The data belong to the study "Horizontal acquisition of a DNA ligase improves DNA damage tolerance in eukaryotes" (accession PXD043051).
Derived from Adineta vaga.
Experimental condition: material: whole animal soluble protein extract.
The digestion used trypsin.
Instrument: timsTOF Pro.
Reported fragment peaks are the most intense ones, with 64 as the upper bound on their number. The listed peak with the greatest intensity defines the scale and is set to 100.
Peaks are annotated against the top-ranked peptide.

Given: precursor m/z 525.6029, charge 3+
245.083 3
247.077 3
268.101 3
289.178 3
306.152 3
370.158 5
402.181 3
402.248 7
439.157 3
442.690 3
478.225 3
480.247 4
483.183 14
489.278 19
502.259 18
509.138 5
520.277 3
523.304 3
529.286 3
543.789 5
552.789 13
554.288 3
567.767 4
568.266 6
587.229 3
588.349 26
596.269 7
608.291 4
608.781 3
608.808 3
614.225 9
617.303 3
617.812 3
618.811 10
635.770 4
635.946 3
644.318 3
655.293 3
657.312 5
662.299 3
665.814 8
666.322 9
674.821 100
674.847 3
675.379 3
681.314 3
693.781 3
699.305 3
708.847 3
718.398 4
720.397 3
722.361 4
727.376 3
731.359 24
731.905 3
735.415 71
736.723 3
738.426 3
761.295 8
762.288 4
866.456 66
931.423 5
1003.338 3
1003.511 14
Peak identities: y3 +INR at 402.248; y4 +S at 489.278; y5 +V at 588.349; y6 +F at 735.415; y7 +M at 866.456; y8 +H at 1003.511; y8 2+ at 502.259; y9 2+ +T at 552.789; y10 2+ +E at 617.303; y11 2+ +D at 674.821; y12 2+ +I at 731.359; y6-NH3 at 718.398; y9-H2O 2+ at 543.789; y10-H2O 2+ at 608.291; y10-NH3 2+ at 608.781; y11-H2O 2+ at 665.814; y12-H2O 2+ at 722.361; b5-H2O at 554.288; internal-DETH at 483.183; y11-H2O 2+ iso1 at 666.322
What it could be:
1) LIDETHMFVSINR | confident, 99%
Formula: C69H111N19O21S; Precursor mass error: -3.4 ppm; Explained intensity: 71%; Bonds covered: 10 of 12; From protein: Tryptophan 2,3-dioxygenase (BJG266_LOCUS35067, A0A813U5I6); Residues: 128-140